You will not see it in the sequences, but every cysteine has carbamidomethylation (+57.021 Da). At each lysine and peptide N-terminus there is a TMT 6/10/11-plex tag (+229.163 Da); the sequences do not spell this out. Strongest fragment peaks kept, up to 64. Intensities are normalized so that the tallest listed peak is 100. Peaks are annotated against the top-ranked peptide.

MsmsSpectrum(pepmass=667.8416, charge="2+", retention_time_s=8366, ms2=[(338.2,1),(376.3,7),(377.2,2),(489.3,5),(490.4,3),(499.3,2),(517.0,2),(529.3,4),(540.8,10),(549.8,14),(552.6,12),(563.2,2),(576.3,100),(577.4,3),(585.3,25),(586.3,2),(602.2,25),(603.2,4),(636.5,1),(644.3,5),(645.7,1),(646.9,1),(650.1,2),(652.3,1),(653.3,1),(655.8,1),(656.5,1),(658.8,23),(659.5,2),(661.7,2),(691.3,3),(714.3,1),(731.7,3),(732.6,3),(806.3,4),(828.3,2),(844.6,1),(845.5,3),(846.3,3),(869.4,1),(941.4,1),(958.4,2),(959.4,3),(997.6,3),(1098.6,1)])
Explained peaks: {"y3": 338.2, "y6": 691.3, "y7": 806.3, "b3": 529.3, "b4": 644.3, "b7": 997.6, "b8": 1098.6, "y5-H2O": 576.3, "y9-H2O": 958.4, "y9-NH3": 959.4, "precursor-H2O^2": 658.8, "y5-H2O isotope": 577.4}
ID: EAVDPQQTAF
Probability: 99%
Alternatives: nothing close
Mods: only the fixed ones
Theoretical neutral mass: 1333.6717 Da
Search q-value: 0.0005
Protein's organism: Rattus norvegicus
Specificity: one end was not made by the enzyme

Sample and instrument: Taxonomy: Rattus norvegicus. Sample conditions: strain: Han Wistar (RjHan:WI); time: 12 weeks on diet; diet: CDAA and CSAA animals mixed in one TMT plex. Proteolytic enzyme: trypsin. Note that the data were acquired on Orbitrap Fusion Lumos with CID fragmentation. Fragment m/z values are accurate only to about 0.5.